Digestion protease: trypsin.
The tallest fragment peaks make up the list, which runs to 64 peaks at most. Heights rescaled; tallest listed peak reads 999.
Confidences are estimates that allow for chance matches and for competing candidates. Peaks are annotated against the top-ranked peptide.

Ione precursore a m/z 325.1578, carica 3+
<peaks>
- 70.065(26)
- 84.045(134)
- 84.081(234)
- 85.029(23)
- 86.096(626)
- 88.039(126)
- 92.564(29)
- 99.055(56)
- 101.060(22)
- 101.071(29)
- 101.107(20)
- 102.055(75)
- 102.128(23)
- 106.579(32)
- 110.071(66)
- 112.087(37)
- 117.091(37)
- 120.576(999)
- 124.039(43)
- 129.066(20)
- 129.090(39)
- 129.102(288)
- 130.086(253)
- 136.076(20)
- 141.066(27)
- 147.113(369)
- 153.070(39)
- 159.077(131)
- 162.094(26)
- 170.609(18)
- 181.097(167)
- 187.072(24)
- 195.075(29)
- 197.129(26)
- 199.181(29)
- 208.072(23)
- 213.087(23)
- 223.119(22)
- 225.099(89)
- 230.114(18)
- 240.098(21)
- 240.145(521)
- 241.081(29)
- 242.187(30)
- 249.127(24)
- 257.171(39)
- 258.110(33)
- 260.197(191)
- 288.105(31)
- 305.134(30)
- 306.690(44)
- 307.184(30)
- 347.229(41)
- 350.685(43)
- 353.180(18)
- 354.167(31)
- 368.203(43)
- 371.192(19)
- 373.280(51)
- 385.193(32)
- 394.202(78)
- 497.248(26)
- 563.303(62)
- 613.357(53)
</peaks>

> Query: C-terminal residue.
Residue: lysine (K).

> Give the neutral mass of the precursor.
972.452 Da, calculated as (m/z − 1.00728) × 3.

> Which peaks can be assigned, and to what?
147.113 y1 +K, 260.197 y2 +L, 347.229 y3 +S, 563.303 y5 +SE, 350.685 y6^2 +H, 394.202 y7^2 +S, 187.072 b2 +DA, 129.102 y1-H2O, 130.086 y1-NH3, 242.187 y2-H2O, 385.193 y7-H2O^2, 88.039 a1, 159.077 a2, 84.045 immonium E-H2O, 84.081 immonium K-NH3, 86.096 immonium L/I, 101.107 immonium K, 102.055 immonium E, 110.071 immonium H

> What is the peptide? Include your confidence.
1) DASHSESLK (confidence 99%)

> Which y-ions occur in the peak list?
y1, y2, y3, y5, y6 and y7.